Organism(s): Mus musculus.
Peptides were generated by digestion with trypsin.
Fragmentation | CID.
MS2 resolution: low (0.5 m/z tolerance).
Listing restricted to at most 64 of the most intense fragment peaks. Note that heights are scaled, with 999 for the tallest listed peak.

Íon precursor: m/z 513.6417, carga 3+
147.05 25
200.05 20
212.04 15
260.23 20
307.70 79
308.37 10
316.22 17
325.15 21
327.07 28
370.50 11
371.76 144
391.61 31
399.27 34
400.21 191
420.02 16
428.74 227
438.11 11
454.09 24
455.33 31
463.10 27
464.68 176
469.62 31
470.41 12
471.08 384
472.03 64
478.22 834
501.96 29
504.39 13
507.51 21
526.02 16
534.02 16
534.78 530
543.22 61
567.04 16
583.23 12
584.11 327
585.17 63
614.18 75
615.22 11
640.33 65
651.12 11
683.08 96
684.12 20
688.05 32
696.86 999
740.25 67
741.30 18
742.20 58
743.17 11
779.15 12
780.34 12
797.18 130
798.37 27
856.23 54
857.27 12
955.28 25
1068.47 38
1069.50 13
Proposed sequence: (+229.16)-VTIAQGGVLPNIQ (confident)
PTMs: a TMT 6/10/11-plex tag on the N-terminus | Formula: C66[13C]4H120N17[15N]O20 | Matched intensity: 85% | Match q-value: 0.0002 | Stretches of unproven order: V1-I3, P10-N11
Fragment annotation: b5++ = 371.76 | b6++ = 400.21 | b7++ = 428.74 | y4 = 471.08 | y4 isotope = 472.03 | b8++ = 478.22 | p-H2O+++ = 507.51 | b9++ = 534.78 | b3 = 543.22 | y5 = 584.11 | y5 isotope = 585.17 | b4 = 614.18 | b4 isotope = 615.22 | b11++ = 640.33 | y6 = 683.08 | y6 isotope = 684.12 | b12++ = 696.86 | y7 = 740.25 | y7 isotope = 741.30 | b5 = 742.20 | b5 isotope = 743.17 | y8 = 797.18 | y8 isotope = 798.37 | b7 = 856.23 | b7 isotope = 857.27 | b8 = 955.28 | b9 = 1068.47 | b9 isotope = 1069.50